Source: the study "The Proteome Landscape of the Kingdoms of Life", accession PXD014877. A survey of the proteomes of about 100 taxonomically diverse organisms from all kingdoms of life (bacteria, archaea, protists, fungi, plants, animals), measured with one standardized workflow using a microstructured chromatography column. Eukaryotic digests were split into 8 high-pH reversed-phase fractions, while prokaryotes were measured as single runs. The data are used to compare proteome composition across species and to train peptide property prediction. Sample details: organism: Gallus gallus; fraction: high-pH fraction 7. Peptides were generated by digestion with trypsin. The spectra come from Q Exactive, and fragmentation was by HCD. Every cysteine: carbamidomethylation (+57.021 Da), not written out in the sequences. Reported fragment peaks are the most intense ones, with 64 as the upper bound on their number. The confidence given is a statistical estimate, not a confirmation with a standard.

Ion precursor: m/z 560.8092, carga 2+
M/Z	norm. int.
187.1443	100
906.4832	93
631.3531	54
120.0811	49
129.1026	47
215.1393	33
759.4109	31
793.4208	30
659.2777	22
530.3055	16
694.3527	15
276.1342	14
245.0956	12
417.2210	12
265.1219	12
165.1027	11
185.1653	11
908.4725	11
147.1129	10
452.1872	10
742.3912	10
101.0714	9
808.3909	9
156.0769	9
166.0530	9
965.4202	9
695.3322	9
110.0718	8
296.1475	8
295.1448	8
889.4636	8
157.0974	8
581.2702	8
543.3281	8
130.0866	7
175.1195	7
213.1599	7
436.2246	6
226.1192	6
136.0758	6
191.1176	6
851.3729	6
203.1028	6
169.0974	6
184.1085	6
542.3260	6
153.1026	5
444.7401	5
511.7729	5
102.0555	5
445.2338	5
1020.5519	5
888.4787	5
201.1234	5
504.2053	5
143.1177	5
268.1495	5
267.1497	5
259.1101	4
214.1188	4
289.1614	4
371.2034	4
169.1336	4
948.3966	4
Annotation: y(1) +R at 175.1195; y(2) +N at 289.1614; y(3) +Q at 417.2210; y(4) +I at 530.3055; y(5) +T at 631.3531; y(6) +Q at 759.4109; y(7) +F at 906.4832; b(2) +TI at 215.1393; y(6)-NH3 at 742.3912; y(6)-H2O 2+ at 371.2034; y(7)-H2O 2+ at 444.7401; y(7)-NH3 2+ at 445.2338; a(2) at 187.1443; int FQ at 276.1342; Imm-Q at 101.0714; Imm-F at 120.0811
Possible peptides: {"TIFQTIQNR": "confident"}
Share of listed intensity explained: 51%
Bonds covered: 7 of 8
Organism: Gallus gallus
Observed mass: 1119.604 Da